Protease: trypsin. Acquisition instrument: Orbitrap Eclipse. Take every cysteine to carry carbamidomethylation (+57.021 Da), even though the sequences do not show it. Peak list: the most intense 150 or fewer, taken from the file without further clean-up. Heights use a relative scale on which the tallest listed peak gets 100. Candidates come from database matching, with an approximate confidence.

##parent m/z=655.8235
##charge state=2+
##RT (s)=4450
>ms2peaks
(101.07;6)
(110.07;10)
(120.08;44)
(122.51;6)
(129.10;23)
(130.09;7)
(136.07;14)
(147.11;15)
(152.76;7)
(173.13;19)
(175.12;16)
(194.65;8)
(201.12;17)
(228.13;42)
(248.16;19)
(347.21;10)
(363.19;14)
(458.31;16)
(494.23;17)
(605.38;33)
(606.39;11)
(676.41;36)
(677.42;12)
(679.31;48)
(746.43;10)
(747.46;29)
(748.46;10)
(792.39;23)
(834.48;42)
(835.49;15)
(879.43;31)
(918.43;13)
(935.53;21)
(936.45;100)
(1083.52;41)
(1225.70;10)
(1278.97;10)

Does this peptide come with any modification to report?
No modification to report.

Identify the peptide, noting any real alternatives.
- GGLFGSLGQMDTK 0.99

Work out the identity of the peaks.
* 936.45 = y9
* 679.31 = y6
* 120.08 = Imm-F
* 228.13 = b3
* 1083.52 = y10
* 879.43 = y8
* 792.39 = y7
* 129.10 = y1-H2O
* 173.13 = internal-SL-CO
* 248.16 = y2
* 494.23 = y4
* 201.12 = internal-SL
* 147.11 = y1
* 363.19 = y3
* 918.43 = y9-H2O
* 130.09 = y1-NH3
* 101.07 = Imm-Q

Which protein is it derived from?
Uncharacterized protein (TGME49_203780, S8GE26), residues 541 to 553.

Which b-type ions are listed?
b3.

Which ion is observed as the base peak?
m/z: 936.45 | Ion: y9 | Description: the last 9 residues (GSLGQMDTK), charge 1+